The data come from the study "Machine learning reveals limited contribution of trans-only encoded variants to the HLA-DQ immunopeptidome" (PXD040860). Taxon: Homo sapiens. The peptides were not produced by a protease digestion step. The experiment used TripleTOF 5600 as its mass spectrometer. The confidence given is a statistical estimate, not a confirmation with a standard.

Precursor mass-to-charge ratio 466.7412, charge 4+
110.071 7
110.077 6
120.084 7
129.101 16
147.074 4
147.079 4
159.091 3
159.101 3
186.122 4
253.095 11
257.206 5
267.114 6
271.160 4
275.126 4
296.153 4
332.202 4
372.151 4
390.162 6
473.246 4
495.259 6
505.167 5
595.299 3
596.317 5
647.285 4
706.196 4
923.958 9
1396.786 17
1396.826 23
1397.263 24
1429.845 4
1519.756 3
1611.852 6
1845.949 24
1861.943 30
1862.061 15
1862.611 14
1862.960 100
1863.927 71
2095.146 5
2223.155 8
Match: DHHWHLWKKTYGKQ (0.90)
Precursor mass error: +1.5 ppm; Explained intensity: 11%; Bonds covered: 6 of 13; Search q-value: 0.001; Protein: Cathepsin S (CTSS, P25774); Protein positions: 25-38; Protein's organism: Homo sapiens; Order not shown by the fragments: D1-H2, W4-K9, G12-K13
Matched peaks: 253.095: b2, 110.071: imm(H), 1611.852: y12, 495.259: y4, 390.162: b3, 596.317: y5, 372.151: b3-H2O, 147.074: y1, 332.202: y3, 159.091: imm(W)